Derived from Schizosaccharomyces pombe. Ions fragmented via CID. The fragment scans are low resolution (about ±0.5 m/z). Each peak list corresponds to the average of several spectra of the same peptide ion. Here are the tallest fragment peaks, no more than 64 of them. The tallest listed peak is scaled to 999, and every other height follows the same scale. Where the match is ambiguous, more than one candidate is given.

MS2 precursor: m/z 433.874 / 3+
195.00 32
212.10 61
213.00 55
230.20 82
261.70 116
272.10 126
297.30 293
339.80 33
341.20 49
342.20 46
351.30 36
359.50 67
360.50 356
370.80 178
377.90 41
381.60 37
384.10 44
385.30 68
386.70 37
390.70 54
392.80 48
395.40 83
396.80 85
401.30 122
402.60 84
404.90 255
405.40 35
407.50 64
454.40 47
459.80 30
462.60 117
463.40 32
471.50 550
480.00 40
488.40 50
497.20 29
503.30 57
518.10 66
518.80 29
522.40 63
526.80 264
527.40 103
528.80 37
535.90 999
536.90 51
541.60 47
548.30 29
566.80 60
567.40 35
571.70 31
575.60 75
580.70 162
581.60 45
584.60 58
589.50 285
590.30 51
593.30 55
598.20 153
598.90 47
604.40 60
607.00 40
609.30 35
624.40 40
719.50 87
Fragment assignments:
  272.10 y2
  385.30 y3
  522.40 y4
  261.70 y4++
  297.30 y5++
  370.80 y6++
  471.50 y8++
  535.90 y9++
  230.20 b2
  526.80 y9-H2O++
Candidates, best first:
#1 DNENSFAHIPR: near certain, 99%
Elemental formula: C55H82N18O19 | Calculated monoisotopic mass: 1298.6004 Da | From protein: Probable proteasome subunit beta type-5 (pts1, P30655) | Residues whose order the peaks leave open: D1-N2, N4-S5, P10-R11